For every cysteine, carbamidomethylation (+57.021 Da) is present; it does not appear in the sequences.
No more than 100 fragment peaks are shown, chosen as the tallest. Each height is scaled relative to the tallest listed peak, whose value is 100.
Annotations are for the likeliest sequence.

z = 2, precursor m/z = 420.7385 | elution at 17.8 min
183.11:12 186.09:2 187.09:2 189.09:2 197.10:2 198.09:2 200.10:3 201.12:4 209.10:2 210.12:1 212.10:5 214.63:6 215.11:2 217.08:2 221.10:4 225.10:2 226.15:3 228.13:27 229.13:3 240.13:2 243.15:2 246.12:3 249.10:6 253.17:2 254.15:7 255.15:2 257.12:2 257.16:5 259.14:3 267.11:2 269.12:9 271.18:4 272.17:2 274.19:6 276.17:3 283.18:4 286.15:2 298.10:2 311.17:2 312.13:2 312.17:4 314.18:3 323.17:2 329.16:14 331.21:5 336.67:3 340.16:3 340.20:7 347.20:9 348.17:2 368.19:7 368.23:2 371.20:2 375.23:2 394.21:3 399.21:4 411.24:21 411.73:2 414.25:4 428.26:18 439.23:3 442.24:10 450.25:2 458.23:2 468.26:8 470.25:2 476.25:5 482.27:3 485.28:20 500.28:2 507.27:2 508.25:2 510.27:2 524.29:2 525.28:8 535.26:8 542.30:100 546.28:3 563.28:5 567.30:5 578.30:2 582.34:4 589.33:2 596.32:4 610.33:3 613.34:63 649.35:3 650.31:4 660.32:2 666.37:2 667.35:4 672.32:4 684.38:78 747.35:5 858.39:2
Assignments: 186.09 (AGG internal) | 200.10 (AAG internal) | 210.12 (b3-H2O) | 212.10 (GGP internal) | 228.13 (b3) | 243.15 (y5++) | 254.15 (PGV internal) | 257.12 (AAGG internal) | 257.16 (y2-NH3) | 269.12 (GGPG internal) | 274.19 (y2) | 311.17 (GPGV internal) | 314.18 (y3-NH3) | 331.21 (y3) | 411.24 (y4-NH3) | 411.73 (precursor-H2O++) | 428.26 (y4) | 468.26 (y5-NH3) | 482.27 (a7) | 485.28 (y5) | 510.27 (b7) | 525.28 (y6-NH3) | 542.30 (y6) | 596.32 (y7-NH3) | 613.34 (y7) | 667.35 (y8-NH3) | 684.38 (y8)
Possible identities: {"GVAAGGPGVR": "99%"}
Modified residues: none
Formula: C35H61N13O11
Calculated mass: 839.4613 Da
Precursor error: +1.3 ppm
Matched intensity: 63%
Bonds covered: 7 of 9
Source protein: Uncharacterized protein (LMXM_27_2170, E9AZC3)
Protein positions: 821-830

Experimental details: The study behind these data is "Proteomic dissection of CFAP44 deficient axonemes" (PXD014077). Taxon: Leishmania mexicana MHOM/GT/2001/U1103. Sample details: strain: MHOM/GT/2001/U1103 Cas9 T7; material: flagellar skeletons (axonemes) of promastigotes; genotype: parental (Cas9 T7); extract: detergent- and salt-insoluble flagellar skeleton fraction. The digestion used trypsin. MS2 spectra: HCD, acquired on Q Exactive.